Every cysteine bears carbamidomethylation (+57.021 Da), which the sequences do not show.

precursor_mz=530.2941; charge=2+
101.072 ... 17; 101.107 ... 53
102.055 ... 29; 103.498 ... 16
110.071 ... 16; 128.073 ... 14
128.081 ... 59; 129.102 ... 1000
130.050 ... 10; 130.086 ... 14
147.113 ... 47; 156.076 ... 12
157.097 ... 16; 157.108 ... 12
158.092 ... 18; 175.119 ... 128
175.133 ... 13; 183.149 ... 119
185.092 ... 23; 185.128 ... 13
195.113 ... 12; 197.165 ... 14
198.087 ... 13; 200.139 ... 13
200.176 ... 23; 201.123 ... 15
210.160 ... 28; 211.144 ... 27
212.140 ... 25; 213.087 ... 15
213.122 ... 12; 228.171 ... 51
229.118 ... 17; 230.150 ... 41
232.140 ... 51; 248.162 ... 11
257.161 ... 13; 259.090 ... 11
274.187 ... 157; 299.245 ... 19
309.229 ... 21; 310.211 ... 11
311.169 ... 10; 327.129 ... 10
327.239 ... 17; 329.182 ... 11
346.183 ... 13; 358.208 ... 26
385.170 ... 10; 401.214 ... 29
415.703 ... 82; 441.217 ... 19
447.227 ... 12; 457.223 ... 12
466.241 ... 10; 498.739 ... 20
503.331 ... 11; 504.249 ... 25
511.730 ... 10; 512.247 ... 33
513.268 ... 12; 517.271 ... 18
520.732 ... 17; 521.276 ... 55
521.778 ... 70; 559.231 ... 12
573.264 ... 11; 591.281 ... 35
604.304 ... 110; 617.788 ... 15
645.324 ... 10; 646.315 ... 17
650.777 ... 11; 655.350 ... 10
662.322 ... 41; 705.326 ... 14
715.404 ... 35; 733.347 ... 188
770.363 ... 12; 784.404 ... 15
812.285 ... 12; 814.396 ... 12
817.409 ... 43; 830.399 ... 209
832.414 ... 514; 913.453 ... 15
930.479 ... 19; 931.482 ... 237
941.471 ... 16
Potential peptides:
  KVVESNEVR: high, 99%
Modified residues: none
Molecular formula: C44H78N14O16
Monoisotopic mass: 1058.5720 Da
Mass error: +1.5 ppm
Explained intensity: 41%
Species: Marchantia polymorpha
Annotation: {"y7": 832.414, "y8": 931.482, "y6": 733.347, "y2": 274.187, "y1": 175.119, "y5": 604.304, "precursor-NH3^2": 521.778, "a1": 101.107, "b2": 228.171, "imm E": 102.055, "b2-H2O": 210.160, "b2-NH3": 211.144, "a2": 200.176, "b3-H2O": 309.229, "a3": 299.245, "y1-NH3": 158.092, "y4": 517.271, "b3": 327.239, "y2-NH3": 257.161, "y7-H2O": 814.396, "y1-H2O": 157.108, "b6^2": 329.182, "b3-NH3": 310.211, "y8^2": 466.241}

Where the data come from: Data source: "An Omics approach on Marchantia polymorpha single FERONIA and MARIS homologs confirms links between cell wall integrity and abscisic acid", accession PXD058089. The sample was taken from Marchantia polymorpha. Experimental condition: run type: fraction series; material: thallus with rhizoids; pooled conditions: Tak-1, Tak-2, Mpfer-1, Mpmri-1; extract: strong cation exchange fractionation; fraction: SCX fraction 7. Peptides were generated by digestion with trypsin. Data were collected with HCD fragmentation on Q Exactive Plus.